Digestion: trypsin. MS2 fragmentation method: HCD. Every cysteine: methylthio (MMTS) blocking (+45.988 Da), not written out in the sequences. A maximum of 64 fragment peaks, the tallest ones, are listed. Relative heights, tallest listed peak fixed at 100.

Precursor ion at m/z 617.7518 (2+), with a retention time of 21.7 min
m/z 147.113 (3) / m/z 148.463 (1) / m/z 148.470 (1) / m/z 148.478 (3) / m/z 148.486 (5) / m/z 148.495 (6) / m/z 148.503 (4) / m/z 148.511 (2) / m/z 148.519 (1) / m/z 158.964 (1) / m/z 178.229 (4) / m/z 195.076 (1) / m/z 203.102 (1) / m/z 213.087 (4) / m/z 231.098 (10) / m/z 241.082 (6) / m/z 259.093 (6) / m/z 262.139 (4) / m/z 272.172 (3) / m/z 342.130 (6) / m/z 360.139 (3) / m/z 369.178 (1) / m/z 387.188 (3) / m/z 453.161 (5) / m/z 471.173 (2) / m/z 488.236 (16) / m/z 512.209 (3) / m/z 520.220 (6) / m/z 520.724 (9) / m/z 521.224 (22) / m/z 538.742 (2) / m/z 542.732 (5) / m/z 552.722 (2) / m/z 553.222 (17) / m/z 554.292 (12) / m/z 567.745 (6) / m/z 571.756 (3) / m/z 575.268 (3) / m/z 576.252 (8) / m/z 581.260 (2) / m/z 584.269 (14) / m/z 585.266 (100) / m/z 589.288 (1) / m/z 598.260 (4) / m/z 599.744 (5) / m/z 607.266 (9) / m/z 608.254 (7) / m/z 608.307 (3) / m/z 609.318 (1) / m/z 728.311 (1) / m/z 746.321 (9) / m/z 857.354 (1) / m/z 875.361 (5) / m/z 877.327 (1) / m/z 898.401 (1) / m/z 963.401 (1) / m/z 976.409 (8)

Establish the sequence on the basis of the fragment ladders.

Neutral mass 1233.489 Da (precursor m/z 617.7518, 2+).

With water plus a proton (19.018) as the starting point, the y ladder from the C-terminus reads:
y1 147.113: +128.095 = K
y2 262.139: +115.026 = D
y4 488.236: +226.097 = perhaps E + P (order unknown)
y6 746.321: +258.085 = a mass that would fit E + E
y7 875.361: +129.040 = E
y8 976.409: +101.048 = T
Step from the final y ion to the whole peptide (MH+): 258.09 = a mass that would fit E + E

For the b series, read from the N-terminus and start from a proton (1.007):
b2 259.093: +258.086 = a mass that would fit E + E
b3 360.139: +101.046 = T

Result: (258.086 Da)TE(258.085 Da)(226.097 Da)DK, incomplete where a mass is shown.

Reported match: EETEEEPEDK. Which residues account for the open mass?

- EE: calculated 258.085, observed 258.086
- EE: calculated 258.085, observed 258.085
- PE: calculated 226.095, observed 226.097
Whole peptide: calculated 1233.488 Da, measured 1233.489.

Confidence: very strong, 99%
Peak identities: y1 (147.113), a2 (231.098), b2-H2O (241.082), b2 (259.093), y2 (262.139), b3-H2O (342.130), b3 (360.139), b4-H2O (471.173), y4 (488.236), y6-H2O (728.311), y6 (746.321), y7-H2O (857.354), y7 (875.361), y8 (976.409)